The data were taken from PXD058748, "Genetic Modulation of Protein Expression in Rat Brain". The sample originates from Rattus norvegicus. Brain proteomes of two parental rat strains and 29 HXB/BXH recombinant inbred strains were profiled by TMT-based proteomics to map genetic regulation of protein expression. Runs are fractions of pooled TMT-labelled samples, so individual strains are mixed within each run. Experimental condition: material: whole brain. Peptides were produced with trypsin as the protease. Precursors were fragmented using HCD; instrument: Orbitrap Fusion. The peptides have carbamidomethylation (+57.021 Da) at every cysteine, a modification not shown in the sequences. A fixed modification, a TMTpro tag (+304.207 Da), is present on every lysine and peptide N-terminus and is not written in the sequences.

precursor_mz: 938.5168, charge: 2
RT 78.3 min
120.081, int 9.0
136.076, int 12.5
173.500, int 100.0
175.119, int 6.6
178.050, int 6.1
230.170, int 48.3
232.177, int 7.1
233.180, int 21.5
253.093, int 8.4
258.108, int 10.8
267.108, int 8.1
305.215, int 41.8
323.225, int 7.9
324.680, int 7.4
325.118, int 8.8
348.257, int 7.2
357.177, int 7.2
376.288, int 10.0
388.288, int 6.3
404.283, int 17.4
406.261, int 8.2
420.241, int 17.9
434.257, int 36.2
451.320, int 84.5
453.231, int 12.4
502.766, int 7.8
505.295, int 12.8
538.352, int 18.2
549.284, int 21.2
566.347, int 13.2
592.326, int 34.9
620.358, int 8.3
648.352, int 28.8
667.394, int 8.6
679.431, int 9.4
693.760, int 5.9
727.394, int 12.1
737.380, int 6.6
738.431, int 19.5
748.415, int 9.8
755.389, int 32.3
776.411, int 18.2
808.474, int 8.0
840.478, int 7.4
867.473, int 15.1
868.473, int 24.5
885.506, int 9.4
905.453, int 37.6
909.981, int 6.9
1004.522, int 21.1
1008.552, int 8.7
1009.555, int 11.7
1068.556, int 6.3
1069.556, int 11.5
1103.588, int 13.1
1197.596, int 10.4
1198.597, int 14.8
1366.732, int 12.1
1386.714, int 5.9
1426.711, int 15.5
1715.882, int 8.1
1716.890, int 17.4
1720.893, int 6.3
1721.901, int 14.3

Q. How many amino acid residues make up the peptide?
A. Its length is 11 residues.

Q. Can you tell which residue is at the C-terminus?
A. K, that is, lysine.

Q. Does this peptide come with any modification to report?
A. Modifications to report: none.

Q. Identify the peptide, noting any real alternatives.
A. EASYIAEELDK, 0.99

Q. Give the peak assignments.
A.
136.076: immonium Y
305.215: tag ion
406.261: a1
434.257: b1
451.320: y1
505.295: b2
566.347: y2
592.326: b3
679.431: y3
727.394: a4
737.380: b4-H2O
755.389: b4
808.474: y4
840.478: a5
868.473: b5
1008.552: y6
1068.556: b7
1197.596: b8
1198.597: b8 isotope